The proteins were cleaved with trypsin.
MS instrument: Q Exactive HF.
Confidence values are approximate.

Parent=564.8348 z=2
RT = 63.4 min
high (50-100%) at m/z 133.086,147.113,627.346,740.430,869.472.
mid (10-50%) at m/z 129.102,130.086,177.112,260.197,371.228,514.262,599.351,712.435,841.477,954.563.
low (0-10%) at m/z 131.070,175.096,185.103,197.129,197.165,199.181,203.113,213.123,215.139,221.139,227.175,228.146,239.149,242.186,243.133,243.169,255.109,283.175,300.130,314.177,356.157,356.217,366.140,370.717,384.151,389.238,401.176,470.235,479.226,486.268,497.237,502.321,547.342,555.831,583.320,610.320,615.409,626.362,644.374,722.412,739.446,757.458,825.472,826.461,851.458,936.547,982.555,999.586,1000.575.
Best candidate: [Formyl]-RDTLLLELK
Chance of being right: 80%
Annotated peaks: 129.102 y1-H2O | 130.086 y1-NH3 | 147.113 y1 | 185.103 b1 | 197.129 internal TL-H2O | 199.181 internal LL-CO | 215.139 internal TL | 227.175 internal LL | 242.186 y2-H2O | 243.133 internal LE | 243.169 y2-NH3 | 260.197 y2 | 300.130 b2 | 314.177 b5²⁺ | 356.217 internal LLE | 370.717 b6²⁺ | 371.228 y3-H2O | 384.151 b3-NH3 | 389.238 y3 | 401.176 b3 | 486.268 a4 | 497.237 b4-NH3 | 502.321 y4 | 514.262 b4 | 555.831 precursor-H2O²⁺ | 599.351 a5 | 610.320 b5-NH3 | 615.409 y5 | 627.346 b5 | 712.435 a6 | 722.412 b6-H2O | 740.430 b6 | 841.477 a7 | 851.458 b7-H2O | 869.472 b7 | 954.563 a8 | 982.555 b8